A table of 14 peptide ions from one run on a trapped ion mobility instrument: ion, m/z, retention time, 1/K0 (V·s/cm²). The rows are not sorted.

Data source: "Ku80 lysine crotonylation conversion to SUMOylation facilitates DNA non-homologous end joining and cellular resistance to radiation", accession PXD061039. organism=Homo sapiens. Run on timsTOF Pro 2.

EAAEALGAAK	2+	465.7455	15.0	0.786
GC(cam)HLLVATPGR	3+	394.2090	23.1	0.750
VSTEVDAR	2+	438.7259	12.2	0.788
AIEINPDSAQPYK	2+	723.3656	29.9	1.001
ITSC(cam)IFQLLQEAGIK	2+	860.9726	60.0	1.121
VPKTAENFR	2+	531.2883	13.3	0.888
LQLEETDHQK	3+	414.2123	14.9	0.730
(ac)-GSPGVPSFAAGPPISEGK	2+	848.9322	49.9	1.115
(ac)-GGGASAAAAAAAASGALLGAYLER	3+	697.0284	48.9	0.967
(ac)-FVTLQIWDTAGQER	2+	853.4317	57.8	1.109
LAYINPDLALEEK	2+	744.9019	44.3	1.022
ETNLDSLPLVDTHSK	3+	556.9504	36.4	0.877
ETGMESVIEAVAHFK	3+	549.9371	30.5	0.837
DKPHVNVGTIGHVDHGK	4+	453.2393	14.8	0.813